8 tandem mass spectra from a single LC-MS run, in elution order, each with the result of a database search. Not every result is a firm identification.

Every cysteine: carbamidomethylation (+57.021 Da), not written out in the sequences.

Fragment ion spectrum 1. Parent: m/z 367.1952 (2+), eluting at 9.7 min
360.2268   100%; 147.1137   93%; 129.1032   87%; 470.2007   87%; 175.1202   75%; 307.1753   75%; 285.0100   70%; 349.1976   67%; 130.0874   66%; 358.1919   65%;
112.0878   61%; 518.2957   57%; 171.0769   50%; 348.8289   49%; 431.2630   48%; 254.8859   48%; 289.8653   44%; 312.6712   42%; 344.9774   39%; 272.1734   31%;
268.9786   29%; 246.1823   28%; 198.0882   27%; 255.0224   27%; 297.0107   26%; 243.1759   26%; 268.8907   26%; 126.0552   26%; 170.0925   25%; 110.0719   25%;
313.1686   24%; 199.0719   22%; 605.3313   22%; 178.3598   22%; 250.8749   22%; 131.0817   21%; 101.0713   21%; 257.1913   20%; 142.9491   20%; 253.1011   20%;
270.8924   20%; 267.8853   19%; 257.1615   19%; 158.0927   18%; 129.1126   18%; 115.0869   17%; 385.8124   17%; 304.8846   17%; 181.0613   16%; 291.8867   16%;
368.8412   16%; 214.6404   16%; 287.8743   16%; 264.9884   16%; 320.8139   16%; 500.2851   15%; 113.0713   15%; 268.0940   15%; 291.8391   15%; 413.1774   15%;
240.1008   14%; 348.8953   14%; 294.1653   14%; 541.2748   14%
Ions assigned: {"147.11": "y1 +K", "246.18": "y2 +V", "360.23": "y4 +GG", "431.26": "y5 +A", "518.30": "y6 +S", "605.33": "y7 +S", "129.10": "y1-H2O", "130.09": "y1-NH3", "500.29": "y6-H2O", "294.17": "y7-H2O++", "198.09": "b2-H2O", "199.07": "b2-NH3", "413.18": "b5-H2O", "470.20": "b6-H2O", "101.07": "a1", "358.19": "prec-H2O++"}
Peptide candidates: {"QSSAGGVK": "confident, 99%"}
Mass error: -1.0 ppm | Cleavages seen: 6 of 7 | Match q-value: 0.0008 | Observed mass: 732.376 Da | Residues the ladder does not order: none

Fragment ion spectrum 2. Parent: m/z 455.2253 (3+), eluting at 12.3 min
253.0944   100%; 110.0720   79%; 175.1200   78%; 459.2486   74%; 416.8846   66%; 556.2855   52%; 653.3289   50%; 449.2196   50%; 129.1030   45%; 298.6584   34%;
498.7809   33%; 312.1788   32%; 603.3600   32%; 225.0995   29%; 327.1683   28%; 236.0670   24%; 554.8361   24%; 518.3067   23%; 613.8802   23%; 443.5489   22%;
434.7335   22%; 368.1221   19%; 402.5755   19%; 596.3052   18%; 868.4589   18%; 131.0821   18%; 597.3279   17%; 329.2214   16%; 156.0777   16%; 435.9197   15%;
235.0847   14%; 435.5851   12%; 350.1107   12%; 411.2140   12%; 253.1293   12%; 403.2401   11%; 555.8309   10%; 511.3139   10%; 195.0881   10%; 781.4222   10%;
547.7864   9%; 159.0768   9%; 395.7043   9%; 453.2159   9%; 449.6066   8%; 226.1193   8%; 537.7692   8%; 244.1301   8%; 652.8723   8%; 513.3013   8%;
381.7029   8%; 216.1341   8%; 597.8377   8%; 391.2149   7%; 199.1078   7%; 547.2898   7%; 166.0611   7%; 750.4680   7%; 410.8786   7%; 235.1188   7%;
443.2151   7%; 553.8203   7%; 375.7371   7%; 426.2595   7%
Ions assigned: {"175.12": "y1 +R", "312.18": "y2 +H", "459.25": "y3 +F", "596.31": "y4 +H", "298.66": "y4++", "653.33": "y5 +G", "327.17": "y5++", "781.42": "y6 +K", "391.21": "y6++", "868.46": "y7 +S", "434.73": "y7++", "498.78": "y8++ +K", "416.88": "y10+++ +HD", "253.09": "b2 +DH", "368.12": "b3 +D", "453.22": "b8++", "547.29": "y9-H2O++", "547.79": "y9-NH3++", "235.08": "b2-H2O", "350.11": "b3-H2O", "225.10": "a2", "449.22": "prec-H2O+++", "195.09": "internal GH", "216.13": "internal KS", "244.13": "internal DK", "110.07": "immonium H"}
Peptide candidates: {"DHDKSKGHFHR": "confident, 99%"}
Mass error: -0.0 ppm | Cleavages seen: 10 of 10 | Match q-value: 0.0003 | Species: Homo sapiens | Observed mass: 1362.654 Da | Residues the ladder does not order: none

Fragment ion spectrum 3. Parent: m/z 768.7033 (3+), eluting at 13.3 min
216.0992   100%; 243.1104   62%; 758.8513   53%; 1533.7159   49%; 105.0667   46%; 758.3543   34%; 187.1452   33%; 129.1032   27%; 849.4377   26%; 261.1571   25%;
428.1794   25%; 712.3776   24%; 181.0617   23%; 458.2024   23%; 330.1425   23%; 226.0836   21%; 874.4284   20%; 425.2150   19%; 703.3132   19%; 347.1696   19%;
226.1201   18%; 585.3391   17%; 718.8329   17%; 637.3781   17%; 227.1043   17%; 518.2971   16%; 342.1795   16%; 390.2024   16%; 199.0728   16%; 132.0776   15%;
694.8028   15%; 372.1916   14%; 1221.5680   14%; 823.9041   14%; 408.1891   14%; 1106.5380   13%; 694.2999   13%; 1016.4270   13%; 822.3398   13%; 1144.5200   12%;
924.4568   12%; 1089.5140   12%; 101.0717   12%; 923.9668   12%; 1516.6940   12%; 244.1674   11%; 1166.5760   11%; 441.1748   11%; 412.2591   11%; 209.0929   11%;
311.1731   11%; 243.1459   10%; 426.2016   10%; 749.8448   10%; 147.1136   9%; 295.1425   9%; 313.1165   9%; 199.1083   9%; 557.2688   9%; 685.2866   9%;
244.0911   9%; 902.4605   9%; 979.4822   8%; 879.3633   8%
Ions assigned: {"147.11": "y1 +K", "261.16": "y2 +N", "390.20": "y3 +E", "518.30": "y4 +K", "712.38": "y6 +GH", "849.44": "y7 +H", "1106.54": "y9 +QE", "1221.57": "y10 +D", "718.83": "y12++ +SQ", "1533.72": "y13 +P", "823.90": "y14++ +I", "874.43": "y15++ +T", "923.97": "y16++ +V", "216.10": "b2 +SQ", "330.14": "b3 +N", "458.20": "b4 +Q", "557.27": "b5 +V", "129.10": "y1-H2O", "243.15": "y2-H2O", "372.19": "y3-H2O", "1089.51": "y9-NH3", "1516.69": "y13-NH3", "758.35": "y13-H2O++", "758.85": "y13-NH3++", "979.48": "y17-NH3++", "199.07": "b2-NH3", "313.12": "b3-NH3", "441.17": "b4-NH3", "243.11": "internal QN", "342.18": "internal NQV", "428.18": "internal PSQD", "685.29": "internal PSQDQE", "101.07": "immonium Q"}
Peptide candidates: {"SQNQVTIPSQDQEHGHKENK": "confident, 99%"}
Mass error: -0.4 ppm | Cleavages seen: 15 of 19 | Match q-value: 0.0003 | Species: Homo sapiens | Observed mass: 2303.088 Da | Residues the ladder does not order: S1-Q2, S9-Q10, Q12-E13, G15-H16

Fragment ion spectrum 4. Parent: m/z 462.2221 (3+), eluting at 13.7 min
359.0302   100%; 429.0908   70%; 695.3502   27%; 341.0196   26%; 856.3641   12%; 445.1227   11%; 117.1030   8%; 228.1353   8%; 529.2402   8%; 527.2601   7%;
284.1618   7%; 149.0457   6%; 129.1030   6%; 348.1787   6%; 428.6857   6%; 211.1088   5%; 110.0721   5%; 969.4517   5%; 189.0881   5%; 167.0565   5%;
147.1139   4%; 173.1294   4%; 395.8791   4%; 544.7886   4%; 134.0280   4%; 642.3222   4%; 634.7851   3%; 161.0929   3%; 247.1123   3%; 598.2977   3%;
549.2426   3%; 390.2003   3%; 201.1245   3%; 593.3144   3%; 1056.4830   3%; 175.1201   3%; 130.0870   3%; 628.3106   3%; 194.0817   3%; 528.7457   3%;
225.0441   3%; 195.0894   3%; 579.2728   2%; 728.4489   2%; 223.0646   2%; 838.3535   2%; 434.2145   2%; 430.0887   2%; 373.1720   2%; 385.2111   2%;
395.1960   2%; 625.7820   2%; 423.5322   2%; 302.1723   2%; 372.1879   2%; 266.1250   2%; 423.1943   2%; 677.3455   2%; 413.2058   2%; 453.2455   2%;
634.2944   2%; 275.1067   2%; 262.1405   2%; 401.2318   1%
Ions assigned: {"175.12": "y1 +R", "856.36": "y6", "428.69": "y6++", "1056.48": "y8 +TV", "528.75": "y8++", "838.35": "y6-H2O", "413.21": "b4-NH3"}
Peptide candidates: {"TQVTVQYM[+15.9949]QDR": "tentative, 40%", "another sequence or form": "tentative, 60%"}
Observed mass: 1383.644 Da
Apparently also in the isolation window: VQTSLCPAHQDK (3+), giving y1 147.11, b2 228.14, y2 262.14, y3 390.20, y4 527.26, y5 598.30, y6 695.35

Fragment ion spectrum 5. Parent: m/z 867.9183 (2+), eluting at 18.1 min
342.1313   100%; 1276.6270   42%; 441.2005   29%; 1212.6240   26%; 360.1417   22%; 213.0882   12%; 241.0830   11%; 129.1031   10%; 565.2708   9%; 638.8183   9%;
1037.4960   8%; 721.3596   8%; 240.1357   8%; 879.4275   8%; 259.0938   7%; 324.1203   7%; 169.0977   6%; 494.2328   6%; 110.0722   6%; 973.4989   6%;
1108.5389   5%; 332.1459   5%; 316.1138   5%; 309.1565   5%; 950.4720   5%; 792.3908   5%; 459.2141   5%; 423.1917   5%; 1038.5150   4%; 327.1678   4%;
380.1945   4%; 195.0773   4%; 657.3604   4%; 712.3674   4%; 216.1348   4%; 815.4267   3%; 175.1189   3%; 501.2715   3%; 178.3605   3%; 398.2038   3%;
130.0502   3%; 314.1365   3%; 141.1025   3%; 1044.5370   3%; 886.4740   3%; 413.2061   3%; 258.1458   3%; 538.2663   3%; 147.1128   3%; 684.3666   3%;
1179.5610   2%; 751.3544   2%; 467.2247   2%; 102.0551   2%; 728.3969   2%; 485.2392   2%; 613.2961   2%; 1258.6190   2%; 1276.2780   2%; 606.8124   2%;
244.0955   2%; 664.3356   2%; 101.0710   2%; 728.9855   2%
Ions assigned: {"147.11": "y1 +K", "423.19": "y3 +M[+15.9949]E", "494.23": "y4 +A", "565.27": "y5 +A", "664.34": "y6 +V", "721.36": "y7 +G", "792.39": "y8 +A", "879.43": "y9 +S", "950.47": "y10 +A", "1037.50": "y11 +S", "1108.54": "y12 +A", "1179.56": "y13 +A", "1276.63": "y14 +P", "638.82": "y14++", "130.05": "b1 +[+42.0106]-S", "259.09": "b2 +E", "360.14": "b3 +T", "459.21": "b4 +V", "129.10": "y1-H2O", "258.15": "y2-H2O", "501.27": "y5-CH4SO", "657.36": "y7-CH4SO", "728.40": "y8-CH4SO", "815.43": "y9-CH4SO", "467.22": "y10-NH3++", "973.50": "y11-CH4SO", "1044.54": "y12-CH4SO", "1212.62": "y14-CH4SO", "1258.62": "y14-H2O", "241.08": "b2-H2O", "342.13": "b3-H2O", "441.20": "b4-H2O", "102.06": "a1", "332.15": "a3", "141.10": "internal PA-CO", "169.10": "internal PA", "240.14": "internal PAA", "327.17": "internal PAAS", "398.20": "internal PAASA", "485.24": "internal PAASAS"}
Peptide candidates: {"[+42.0106]-SETVPAASASAGVAAM[+15.9949]EK": "confident, 99%"}
Mass error: +4.5 ppm | Cleavages seen: 16 of 17 | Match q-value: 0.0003 | Species: Homo sapiens | Observed mass: 1733.822 Da | Residues the ladder does not order: M16-E17

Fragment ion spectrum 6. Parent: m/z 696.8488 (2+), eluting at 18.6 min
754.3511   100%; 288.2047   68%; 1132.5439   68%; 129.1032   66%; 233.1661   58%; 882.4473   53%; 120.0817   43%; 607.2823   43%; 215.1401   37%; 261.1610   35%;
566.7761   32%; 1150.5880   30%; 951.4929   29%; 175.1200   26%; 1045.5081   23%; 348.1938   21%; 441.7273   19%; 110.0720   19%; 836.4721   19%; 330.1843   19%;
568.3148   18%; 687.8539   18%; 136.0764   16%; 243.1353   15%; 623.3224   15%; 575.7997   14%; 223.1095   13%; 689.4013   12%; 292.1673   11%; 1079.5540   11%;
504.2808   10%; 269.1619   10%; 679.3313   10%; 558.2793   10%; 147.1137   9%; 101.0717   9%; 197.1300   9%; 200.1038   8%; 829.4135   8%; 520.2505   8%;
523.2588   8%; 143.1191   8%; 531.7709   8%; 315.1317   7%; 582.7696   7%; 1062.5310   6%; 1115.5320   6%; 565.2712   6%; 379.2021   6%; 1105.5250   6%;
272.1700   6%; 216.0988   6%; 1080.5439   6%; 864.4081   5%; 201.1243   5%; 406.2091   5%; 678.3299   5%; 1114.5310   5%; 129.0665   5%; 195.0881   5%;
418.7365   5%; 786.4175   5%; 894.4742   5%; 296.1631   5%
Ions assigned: {"175.12": "y1 +R", "406.21": "y4 +SGS", "520.25": "y5 +N", "607.28": "y6 +S", "754.35": "y7 +F", "882.45": "y8 +K", "441.73": "y8++", "1045.51": "y9 +Y", "523.26": "y9++", "1132.54": "y10 +S", "566.78": "y10++", "623.32": "y11++ +L", "261.16": "b2 +FL", "348.19": "b3 +S", "786.42": "b6 +YKF", "330.18": "b3-H2O", "1114.53": "b10-NH3", "233.17": "a2", "687.85": "prec-H2O++", "201.12": "internal LS", "292.17": "internal YK", "379.20": "internal SYK", "120.08": "immonium F", "136.08": "immonium Y", "1115.53": "b10-NH3 isotope"}
Peptide candidates: {"FLSYKFSNSGSR": "confident, 99%"}
Mass error: -0.2 ppm | Cleavages seen: 9 of 11 | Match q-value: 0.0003 | Species: Homo sapiens | Observed mass: 1391.683 Da | Residues the ladder does not order: S9-S11

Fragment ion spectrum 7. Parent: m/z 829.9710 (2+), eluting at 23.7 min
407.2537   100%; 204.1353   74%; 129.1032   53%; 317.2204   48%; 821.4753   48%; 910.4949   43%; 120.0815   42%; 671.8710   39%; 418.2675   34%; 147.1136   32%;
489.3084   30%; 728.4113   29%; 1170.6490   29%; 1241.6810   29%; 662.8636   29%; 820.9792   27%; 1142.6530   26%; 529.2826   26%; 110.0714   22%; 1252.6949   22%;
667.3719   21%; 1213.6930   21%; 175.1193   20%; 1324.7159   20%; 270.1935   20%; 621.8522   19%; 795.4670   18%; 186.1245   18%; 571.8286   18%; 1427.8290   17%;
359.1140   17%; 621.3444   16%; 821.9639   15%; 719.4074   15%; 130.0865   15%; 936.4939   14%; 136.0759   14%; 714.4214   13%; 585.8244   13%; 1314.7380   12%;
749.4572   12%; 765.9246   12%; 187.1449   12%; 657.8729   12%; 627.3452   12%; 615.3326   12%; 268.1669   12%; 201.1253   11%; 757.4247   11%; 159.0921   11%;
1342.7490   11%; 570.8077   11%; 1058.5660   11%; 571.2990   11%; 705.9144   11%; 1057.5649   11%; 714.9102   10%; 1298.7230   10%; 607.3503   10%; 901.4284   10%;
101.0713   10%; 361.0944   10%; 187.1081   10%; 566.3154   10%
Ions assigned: {"147.11": "y1 +K", "204.14": "y2 +G", "317.22": "y3 +L", "418.27": "y4 +T", "489.31": "y5 +A", "749.46": "y7 +FI", "1252.69": "y11", "270.19": "b2 +RL", "407.25": "b3 +H", "667.37": "b5 +PY", "795.47": "b6 +K", "910.49": "b7 +D", "1057.56": "b8 +F", "529.28": "b8++", "1170.65": "b9 +I", "585.82": "b9++", "1241.68": "b10 +A", "621.34": "b10++", "671.87": "b11++ +T", "728.41": "b12++ +L", "129.10": "y1-H2O", "130.09": "y1-NH3", "186.12": "y2-H2O", "187.11": "y2-NH3", "1324.72": "b11-H2O", "662.86": "b11-H2O++", "719.41": "b12-H2O++", "1142.65": "a9", "1213.69": "a10", "820.98": "prec-H2O++", "110.07": "immonium H", "120.08": "immonium F", "136.08": "immonium Y", "821.48": "prec-H2O++ isotope", "1058.57": "b8 isotope"}
Peptide candidates: {"RLHPYKDFIATLGK": "confident, 99%"}
Mass error: -1.8 ppm | Cleavages seen: 11 of 13 | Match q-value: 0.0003 | Species: Homo sapiens | Observed mass: 1657.927 Da | Residues the ladder does not order: R1-L2, P4-Y5

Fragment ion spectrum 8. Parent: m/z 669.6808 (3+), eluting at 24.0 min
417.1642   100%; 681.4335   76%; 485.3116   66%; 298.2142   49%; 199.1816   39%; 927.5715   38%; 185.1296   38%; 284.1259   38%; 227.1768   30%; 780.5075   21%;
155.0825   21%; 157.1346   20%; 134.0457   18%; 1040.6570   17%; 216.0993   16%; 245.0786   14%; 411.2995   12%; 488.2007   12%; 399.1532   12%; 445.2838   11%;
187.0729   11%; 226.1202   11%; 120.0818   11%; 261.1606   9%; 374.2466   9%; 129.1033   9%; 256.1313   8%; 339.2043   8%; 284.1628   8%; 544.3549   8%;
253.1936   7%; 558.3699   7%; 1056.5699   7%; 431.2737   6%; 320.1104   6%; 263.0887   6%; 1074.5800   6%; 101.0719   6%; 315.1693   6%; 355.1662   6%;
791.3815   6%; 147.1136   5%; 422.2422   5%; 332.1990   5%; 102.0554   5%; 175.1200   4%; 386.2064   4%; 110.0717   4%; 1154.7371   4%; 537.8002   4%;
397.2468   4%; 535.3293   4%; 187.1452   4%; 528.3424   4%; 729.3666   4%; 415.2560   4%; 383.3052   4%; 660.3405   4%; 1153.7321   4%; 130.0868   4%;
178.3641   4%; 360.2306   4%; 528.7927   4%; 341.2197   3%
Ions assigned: {"134.05": "y1 +D", "263.09": "y2 +E", "320.11": "y3 +G", "417.16": "y4 +P", "488.20": "y5 +A", "227.18": "b2 +LL", "415.26": "b4 +ST", "528.34": "b5 +L", "245.08": "y2-H2O", "399.15": "y4-H2O", "397.25": "b4-H2O", "1074.58": "b10-H2O", "199.18": "a2", "226.12": "internal APG", "284.13": "internal PGE", "315.17": "internal SQV", "355.17": "internal APGE", "386.21": "internal SQVA", "101.07": "immonium Q", "102.06": "immonium E", "120.08": "immonium F"}
Peptide candidates: {"LLSTLFNTTTISQVAPGED": "fairly confident, 90%"}
Mass error: -0.1 ppm | Cleavages seen: 8 of 18 | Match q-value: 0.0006 | Observed mass: 2006.021 Da | Residues the ladder does not order: S3-T4, F6-V14

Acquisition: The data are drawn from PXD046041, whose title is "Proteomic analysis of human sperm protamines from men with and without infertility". The sample was obtained from Homo sapiens. Experimental condition: material: sperm; extract: acid-extracted protamines, gel bands of protamine 1 and 2. The sample was digested using trypsin. Run on Orbitrap Fusion Lumos.